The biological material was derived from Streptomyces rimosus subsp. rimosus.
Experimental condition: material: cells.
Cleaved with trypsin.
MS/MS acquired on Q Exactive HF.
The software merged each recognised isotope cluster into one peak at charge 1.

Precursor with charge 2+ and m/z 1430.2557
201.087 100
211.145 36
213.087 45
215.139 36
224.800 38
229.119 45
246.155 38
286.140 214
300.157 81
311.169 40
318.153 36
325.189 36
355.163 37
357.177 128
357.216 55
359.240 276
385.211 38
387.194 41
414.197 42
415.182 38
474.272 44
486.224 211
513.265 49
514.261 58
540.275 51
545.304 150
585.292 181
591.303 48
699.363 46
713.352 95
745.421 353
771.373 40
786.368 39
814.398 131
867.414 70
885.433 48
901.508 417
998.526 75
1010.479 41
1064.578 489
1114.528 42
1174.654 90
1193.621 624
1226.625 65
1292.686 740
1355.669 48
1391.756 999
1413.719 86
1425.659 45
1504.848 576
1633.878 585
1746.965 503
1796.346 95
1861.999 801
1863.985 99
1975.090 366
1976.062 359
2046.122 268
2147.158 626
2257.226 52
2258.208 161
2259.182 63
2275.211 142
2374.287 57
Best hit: AEVGEVQTALDLEIVVEYGVSIADLAR
Chance of being right: 0.99
PTMs: none | Error: +1.9 ppm | Share of listed intensity explained: 86% | Bond coverage: 22 of 26 | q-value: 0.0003 | Measured neutral mass: 2858.497 Da | Residues whose order the peaks leave open: A1-E2, G19-V20, S21-I22, A26-R27
Annotation:
201.087	b2+
229.119	int. EV
246.155	y2+
286.140	int. EVG
300.157	b3+
357.177	b4+
357.216	int. GVSI
359.240	y3+
385.211	int. VGEV
414.197	int. GEVQ
415.182	int. EVGE
474.272	y4+
486.224	b5+
545.304	y5+
585.292	b6+
713.352	b7+
745.421	y7+
814.398	b8+
867.414	b9-H2O+
885.433	b9+
901.508	y9+
998.526	b10+
1064.578	y10+
1193.621	y11+
1226.625	b12+
1292.686	y12+
1355.669	b13+
1391.756	y13+
1504.848	y14+
1633.878	y15+
1746.965	y16+
1861.999	y17+
1975.090	y18+
2046.122	y19+
2147.158	y20+
2257.226	y21-H2O+
2258.208	y21-NH3+
2275.211	y21+
2374.287	y22+